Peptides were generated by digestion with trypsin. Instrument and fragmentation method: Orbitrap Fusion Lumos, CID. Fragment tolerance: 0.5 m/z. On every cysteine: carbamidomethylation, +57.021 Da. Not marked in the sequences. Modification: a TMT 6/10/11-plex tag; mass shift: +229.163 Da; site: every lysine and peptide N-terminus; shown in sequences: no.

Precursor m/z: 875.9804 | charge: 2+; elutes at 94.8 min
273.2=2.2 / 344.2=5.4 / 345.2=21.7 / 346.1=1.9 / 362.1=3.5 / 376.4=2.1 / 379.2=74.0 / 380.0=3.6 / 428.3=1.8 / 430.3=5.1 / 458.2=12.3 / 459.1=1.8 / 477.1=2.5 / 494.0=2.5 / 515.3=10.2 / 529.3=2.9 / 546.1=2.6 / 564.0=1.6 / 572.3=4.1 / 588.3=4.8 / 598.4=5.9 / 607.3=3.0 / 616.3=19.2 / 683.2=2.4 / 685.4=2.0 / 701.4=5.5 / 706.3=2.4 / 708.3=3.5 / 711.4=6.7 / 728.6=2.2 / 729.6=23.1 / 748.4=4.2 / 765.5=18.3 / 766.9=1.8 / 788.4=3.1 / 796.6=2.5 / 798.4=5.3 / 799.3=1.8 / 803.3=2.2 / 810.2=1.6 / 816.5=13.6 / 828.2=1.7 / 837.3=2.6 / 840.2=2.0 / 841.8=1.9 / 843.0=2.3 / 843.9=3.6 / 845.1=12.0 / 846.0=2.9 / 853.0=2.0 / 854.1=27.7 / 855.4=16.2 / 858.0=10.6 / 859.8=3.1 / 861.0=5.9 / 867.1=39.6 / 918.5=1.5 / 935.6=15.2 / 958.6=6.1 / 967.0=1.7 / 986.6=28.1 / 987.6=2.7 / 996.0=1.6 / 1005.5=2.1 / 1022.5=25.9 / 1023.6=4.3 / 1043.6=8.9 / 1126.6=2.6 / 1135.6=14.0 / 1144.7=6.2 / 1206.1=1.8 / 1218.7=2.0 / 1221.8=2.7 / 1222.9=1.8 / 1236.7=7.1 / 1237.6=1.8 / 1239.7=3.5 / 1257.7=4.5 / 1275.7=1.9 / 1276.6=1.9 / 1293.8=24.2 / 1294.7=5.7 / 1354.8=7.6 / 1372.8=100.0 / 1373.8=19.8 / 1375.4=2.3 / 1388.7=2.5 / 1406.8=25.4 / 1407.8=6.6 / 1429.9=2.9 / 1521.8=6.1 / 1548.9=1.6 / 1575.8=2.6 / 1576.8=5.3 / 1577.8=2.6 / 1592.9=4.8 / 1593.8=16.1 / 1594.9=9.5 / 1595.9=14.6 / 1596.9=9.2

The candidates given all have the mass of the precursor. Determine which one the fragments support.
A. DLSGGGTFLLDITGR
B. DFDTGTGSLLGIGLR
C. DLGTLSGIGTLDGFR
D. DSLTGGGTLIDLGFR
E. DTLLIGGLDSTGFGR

C, sequence DLGTLSGIGTLDGFR. For the b and y ions, the match counts are 5 for A, 15 for B, 24 for C, 9 for D and 6 for E.

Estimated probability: 99%
Peaks accounted for: b1 = 345.2, y3 = 379.2, y3+i = 380.0, a2 = 430.3, b2 = 458.2, b2+i = 459.1, b3 = 515.3, a4 = 588.3, b4-18 = 598.4, y5 = 607.3, b4 = 616.3, a5 = 701.4, y6 = 708.3, b5-18 = 711.4, b5 = 729.6, y7-17 = 748.4, y7 = 765.5, a6 = 788.4, b6-18 = 798.4, b6-18+i = 799.3, b6 = 816.5, b7-18 = 855.4, precursor-18^2 = 867.1, y9 = 935.6, a8 = 958.6, b8 = 986.6, b8+i = 987.6, y10-17 = 1005.5, y10 = 1022.5, y10+i = 1023.6, b9 = 1043.6, b10-18 = 1126.6, y11 = 1135.6, b10 = 1144.7, y12 = 1236.7, y12+i = 1237.6, b11-18 = 1239.7, b11 = 1257.7, y13-18 = 1275.7, y13 = 1293.8, y13+i = 1294.7, b12-18 = 1354.8, b12 = 1372.8, b12+i = 1373.8, y14-18 = 1388.7, y14 = 1406.8, y14+i = 1407.8, b13 = 1429.9, b14 = 1576.8, b14+i = 1577.8